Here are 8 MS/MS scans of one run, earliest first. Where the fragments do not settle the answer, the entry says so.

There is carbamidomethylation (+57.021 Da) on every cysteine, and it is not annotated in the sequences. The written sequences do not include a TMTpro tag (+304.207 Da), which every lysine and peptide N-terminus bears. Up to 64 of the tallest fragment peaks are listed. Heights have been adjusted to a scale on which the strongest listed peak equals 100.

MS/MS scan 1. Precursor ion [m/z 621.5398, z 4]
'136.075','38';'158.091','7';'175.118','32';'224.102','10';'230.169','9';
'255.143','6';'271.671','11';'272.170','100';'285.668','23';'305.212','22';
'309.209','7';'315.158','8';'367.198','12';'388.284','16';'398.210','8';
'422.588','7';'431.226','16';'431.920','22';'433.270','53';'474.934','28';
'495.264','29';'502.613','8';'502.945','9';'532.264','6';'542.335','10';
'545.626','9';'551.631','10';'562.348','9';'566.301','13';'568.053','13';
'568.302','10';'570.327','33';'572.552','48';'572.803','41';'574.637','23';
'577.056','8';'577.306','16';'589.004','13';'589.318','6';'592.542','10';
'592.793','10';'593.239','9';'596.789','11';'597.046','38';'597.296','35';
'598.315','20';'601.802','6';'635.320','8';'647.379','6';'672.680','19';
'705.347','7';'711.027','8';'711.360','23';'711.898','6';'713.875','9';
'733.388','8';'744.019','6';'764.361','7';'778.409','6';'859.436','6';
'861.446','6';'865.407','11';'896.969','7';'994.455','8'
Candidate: QHYQKETES[Phospho]APGS[Phospho]PR
How sure: fairly high
Could also be: QHYQKET[Phospho]ESAPGS[Phospho]PR - very low
Annotated peaks for the leading candidate: 136.075 is Imm-Y, 158.091 is y1-NH3, 175.118 is y1, 255.143 is y2-NH3, 272.170 is y2, 285.668 is b2^2, 305.212 is cleaved tag, 367.198 is b3^2, 398.210 is y4-H3PO4, 431.226 is b4^2, 431.920 is b5^3, 433.270 is b1, 474.934 is b6^3, 495.264 is y5-H3PO4, 542.335 is a2, 551.631 is b8^3, 562.348 is internal KE, 566.301 is y6-H3PO4, 570.327 is b2, 593.239 is y5, 597.046 is parent-H3PO4^4, 597.296 is parent-H3PO4^4 isotope, 647.379 is b5^2, 711.898 is b6^2, 733.388 is b3, 861.446 is b4, 896.969 is b10-H3PO4^2

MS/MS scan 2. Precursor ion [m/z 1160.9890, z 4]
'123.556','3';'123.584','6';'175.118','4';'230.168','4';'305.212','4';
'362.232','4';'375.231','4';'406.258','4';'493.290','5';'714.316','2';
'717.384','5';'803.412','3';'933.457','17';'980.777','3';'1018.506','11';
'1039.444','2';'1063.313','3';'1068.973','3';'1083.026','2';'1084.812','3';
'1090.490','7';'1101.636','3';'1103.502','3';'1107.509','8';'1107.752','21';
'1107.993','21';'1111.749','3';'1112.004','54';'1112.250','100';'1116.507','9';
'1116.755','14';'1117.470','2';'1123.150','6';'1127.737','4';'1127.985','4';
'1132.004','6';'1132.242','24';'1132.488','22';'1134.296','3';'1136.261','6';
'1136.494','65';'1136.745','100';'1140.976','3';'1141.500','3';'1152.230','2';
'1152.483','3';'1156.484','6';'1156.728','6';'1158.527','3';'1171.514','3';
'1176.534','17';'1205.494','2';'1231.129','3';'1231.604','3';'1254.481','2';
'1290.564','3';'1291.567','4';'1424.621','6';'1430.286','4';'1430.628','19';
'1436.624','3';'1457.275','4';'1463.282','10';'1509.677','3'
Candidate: GPSQEEEDNHS[Phospho]DEEDRAS[Phospho]EPKSQDQDSEVNELSR
How sure: fairly high
Annotated peaks: 175.118 is y1, 305.212 is cleaved tag, 362.232 is b1, 375.231 is y3, 714.316 is b10^2, 717.384 is y6, 803.412 is b5, 933.457 is y8, 1018.506 is y15^2, 1083.026 is y16^2, 1117.470 is b23^3, 1136.494 is parent-H3PO4^4, 1136.745 is parent-H3PO4^4 isotope, 1156.484 is parent-H2O^4, 1156.728 is parent-NH3^4, 1176.534 is b8, 1254.481 is b19-H3PO4^2, 1290.564 is b9, 1291.567 is y11

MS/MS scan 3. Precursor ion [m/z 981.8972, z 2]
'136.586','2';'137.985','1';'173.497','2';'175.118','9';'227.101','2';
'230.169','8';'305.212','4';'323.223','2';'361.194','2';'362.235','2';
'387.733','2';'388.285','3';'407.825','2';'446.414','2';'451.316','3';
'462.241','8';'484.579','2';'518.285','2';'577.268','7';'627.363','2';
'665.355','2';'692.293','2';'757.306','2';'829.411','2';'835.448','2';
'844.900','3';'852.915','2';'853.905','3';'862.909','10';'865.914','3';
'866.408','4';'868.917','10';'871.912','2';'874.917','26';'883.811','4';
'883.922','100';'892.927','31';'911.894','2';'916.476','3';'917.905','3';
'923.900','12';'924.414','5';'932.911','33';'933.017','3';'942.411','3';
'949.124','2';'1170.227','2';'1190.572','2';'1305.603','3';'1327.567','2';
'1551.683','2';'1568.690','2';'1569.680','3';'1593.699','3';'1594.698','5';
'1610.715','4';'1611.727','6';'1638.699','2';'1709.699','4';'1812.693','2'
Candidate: GS[Phospho]SFQS[Phospho]GRDDTWR
How sure: low
Could also be: GSS[Phospho]FQS[Phospho]GRDDTWR - low
Annotated peaks for the leading candidate: 175.118 is y1, 305.212 is cleaved tag, 361.194 is y2, 362.235 is b1, 462.241 is y3, 518.285 is b3-H3PO4, 577.268 is y4, 665.355 is b4-H3PO4, 692.293 is y5, 932.911 is parent-H3PO4^2

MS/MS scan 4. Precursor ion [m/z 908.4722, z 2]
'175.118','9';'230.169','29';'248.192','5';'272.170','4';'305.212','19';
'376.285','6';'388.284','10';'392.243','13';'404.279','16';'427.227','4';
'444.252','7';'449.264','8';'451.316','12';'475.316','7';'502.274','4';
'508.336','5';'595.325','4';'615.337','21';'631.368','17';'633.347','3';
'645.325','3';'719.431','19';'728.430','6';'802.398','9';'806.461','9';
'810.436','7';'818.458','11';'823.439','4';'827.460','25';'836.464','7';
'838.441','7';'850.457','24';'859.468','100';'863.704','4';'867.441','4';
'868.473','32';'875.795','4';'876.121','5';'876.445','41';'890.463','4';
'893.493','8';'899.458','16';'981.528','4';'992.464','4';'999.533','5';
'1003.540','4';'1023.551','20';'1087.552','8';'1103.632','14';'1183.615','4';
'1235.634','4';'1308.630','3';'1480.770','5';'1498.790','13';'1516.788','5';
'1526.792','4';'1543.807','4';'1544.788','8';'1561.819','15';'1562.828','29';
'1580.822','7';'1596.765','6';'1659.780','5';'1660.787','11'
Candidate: SGPS[Phospho]PLSSPNGK
How sure: high
Annotated peaks: 305.212 is cleaved tag, 392.243 is b1, 449.264 is b2, 451.316 is y1, 508.336 is y2, 615.337 is b4-H3PO4, 719.431 is y4, 806.461 is y5, 893.493 is y6, 899.458 is parent-H2O^2, 992.464 is b7-H2O, 999.533 is b8-H3PO4, 1103.632 is y8

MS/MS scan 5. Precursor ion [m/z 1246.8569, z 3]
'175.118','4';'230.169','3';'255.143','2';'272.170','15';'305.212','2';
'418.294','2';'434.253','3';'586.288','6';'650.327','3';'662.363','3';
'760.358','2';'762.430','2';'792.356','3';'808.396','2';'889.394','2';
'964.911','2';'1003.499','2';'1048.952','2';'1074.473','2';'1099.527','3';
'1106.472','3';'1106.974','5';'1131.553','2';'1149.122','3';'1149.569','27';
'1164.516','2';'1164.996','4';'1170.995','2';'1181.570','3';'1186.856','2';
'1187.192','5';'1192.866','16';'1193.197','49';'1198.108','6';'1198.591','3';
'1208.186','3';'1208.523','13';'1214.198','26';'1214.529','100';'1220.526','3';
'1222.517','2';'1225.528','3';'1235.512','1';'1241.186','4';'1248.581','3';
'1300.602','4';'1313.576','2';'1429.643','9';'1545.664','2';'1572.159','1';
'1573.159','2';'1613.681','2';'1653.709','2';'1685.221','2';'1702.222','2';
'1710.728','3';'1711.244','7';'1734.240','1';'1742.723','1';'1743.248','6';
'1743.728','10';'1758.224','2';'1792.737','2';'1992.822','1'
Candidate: ESESALM[Oxidation]EDRDESEVS[Phospho]DEGGSPISSEGQEPR
How sure: fairly high
Could also be: ESESALM[Oxidation]EDRDES[Phospho]EVSDEGGSPISSEGQEPR - very low
Annotated peaks for the leading candidate: 175.118 is y1, 255.143 is y2-NH3, 272.170 is y2, 305.212 is cleaved tag, 434.253 is b1, 586.288 is y5, 650.327 is b3, 792.356 is b11^2, 808.396 is b5, 889.394 is y8, 964.911 is b14^2, 1048.952 is b16-H3PO4^2, 1099.527 is y10, 1106.472 is b17-H3PO4^2, 1106.974 is b17-H3PO4^2 isotope, 1164.996 is y22-H3PO4^2, 1170.995 is b18-H3PO4^2, 1214.198 is parent-H3PO4^3, 1214.529 is parent-H3PO4^3 isotope, 1222.517 is y23-H3PO4^2, 1225.528 is parent-CH4SO^3, 1241.186 is parent-NH3^3, 1248.581 is b9-CH4SO, 1300.602 is y13, 1429.643 is y14, 1613.681 is y16-H3PO4, 1685.221 is b29-H3PO4^2, 1792.737 is y17-H2O

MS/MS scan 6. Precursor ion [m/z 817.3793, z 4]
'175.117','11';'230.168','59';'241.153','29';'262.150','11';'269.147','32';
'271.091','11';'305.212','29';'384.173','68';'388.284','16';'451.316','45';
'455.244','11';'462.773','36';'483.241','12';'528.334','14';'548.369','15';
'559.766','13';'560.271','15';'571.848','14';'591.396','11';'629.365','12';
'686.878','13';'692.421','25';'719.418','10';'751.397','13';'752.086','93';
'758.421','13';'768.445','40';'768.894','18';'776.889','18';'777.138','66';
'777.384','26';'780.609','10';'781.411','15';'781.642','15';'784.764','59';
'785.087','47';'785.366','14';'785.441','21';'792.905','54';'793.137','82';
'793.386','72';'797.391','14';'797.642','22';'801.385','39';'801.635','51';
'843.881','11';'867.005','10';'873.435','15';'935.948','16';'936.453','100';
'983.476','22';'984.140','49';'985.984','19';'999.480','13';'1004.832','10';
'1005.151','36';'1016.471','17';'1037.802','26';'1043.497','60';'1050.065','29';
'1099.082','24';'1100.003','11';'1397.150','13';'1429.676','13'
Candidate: KM[Oxidation]LGEDS[Phospho]DEEEEMDTSERK
How sure: very low
Could also be: KMLGEDS[Phospho]DEEEEM[Oxidation]DTSERK - very low
Annotated peaks for the leading candidate: 305.212 is cleaved tag, 451.316 is y1, 462.773 is y5^2, 792.905 is parent-H3PO4^4, 801.385 is parent-CH4SO^4, 801.635 is parent-CH4SO^4 isotope, 843.881 is y11^2

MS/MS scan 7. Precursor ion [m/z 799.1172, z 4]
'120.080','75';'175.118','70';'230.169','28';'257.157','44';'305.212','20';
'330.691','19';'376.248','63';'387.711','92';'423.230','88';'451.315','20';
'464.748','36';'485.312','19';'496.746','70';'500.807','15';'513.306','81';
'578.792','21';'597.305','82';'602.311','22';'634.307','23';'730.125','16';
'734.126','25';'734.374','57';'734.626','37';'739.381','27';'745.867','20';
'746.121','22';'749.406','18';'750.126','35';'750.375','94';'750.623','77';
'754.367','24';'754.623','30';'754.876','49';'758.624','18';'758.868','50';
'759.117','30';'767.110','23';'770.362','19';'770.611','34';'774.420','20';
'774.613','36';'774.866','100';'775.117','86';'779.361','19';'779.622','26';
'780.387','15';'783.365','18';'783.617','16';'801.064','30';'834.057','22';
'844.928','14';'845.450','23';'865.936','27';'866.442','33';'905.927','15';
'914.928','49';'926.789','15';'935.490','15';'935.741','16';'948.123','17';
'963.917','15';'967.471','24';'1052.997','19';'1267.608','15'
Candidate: AHFNAM[Oxidation]FQPSS[Phospho]PTRRPGFS[Phospho]PTSHR
How sure: medium
Could also be: AHFNAM[Oxidation]FQPS[Phospho]SPTRRPGFS[Phospho]PTSHR - very low; AHFNAM[Oxidation]FQPSSPT[Phospho]RRPGFS[Phospho]PTSHR - very low
Annotated peaks for the leading candidate: 120.080 is Imm-F, 175.118 is y1, 257.157 is b2^2, 305.212 is cleaved tag, 330.691 is b3^2, 376.248 is b1, 387.711 is b4^2, 423.230 is b5^2, 485.312 is a2, 496.746 is b6^2, 513.306 is b2, 597.305 is y5, 634.307 is b8^2, 739.381 is y13-H3PO4^2, 774.420 is b4, 774.613 is parent-H3PO4^4, 774.866 is parent-H3PO4^4 isotope, 775.117 is parent-H3PO4^4 2nd isotope, 845.450 is b5, 914.928 is y16-H3PO4^2, 963.917 is y16^2, 967.471 is y9-H3PO4, 1267.608 is b8

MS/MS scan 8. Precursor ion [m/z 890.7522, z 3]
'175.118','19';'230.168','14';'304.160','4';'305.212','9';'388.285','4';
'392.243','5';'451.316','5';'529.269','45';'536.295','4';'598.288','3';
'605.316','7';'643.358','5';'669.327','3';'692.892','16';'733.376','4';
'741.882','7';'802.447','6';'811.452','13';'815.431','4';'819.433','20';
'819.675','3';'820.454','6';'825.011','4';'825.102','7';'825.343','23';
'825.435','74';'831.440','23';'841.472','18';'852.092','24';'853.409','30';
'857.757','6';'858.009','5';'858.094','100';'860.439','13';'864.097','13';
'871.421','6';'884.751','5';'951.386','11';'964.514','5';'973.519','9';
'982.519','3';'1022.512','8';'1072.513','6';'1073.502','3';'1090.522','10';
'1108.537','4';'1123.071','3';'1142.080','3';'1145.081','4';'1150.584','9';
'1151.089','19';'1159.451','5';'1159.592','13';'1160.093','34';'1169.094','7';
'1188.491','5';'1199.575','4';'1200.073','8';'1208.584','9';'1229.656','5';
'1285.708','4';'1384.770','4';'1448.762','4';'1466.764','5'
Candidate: SGSS[Phospho]QELDVKPSAS[Phospho]PQER
How sure: fairly high
Annotated peaks: 175.118 is y1, 304.160 is y2, 305.212 is cleaved tag, 392.243 is b1, 529.269 is y4, 536.295 is b3, 598.288 is y5-H3PO4, 605.316 is b4-H3PO4, 643.358 is y9-H3PO4^2, 669.327 is y6-H3PO4, 692.892 is y10-H3PO4^2, 733.376 is b5-H3PO4, 741.882 is y10^2, 811.452 is b10-H3PO4^2, 853.409 is y8-H3PO4, 858.094 is parent-H3PO4^3, 860.439 is b10^2, 884.751 is parent-H2O^3, 951.386 is y8, 1022.512 is b14-H3PO4^2, 1090.522 is b8-H3PO4, 1188.491 is b8, 1199.575 is b17-H3PO4^2, 1200.073 is b17-H3PO4^2 isotope, 1285.708 is y9-H3PO4, 1384.770 is y10-H3PO4

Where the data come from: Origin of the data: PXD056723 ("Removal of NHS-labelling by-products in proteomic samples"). Species in the dataset: Homo sapiens and Bos taurus. Sample conditions: strain: Expi293; material: cell line tryptic peptides; treatment: pooled quench conditions; extract: phosphopeptide enriched (Zr IMAC); pooled channels: Tris, hydroxylamine, methylamine quench. Protease used: trypsin. Mass spectrometer Orbitrap Ascend, fragmentation HCD.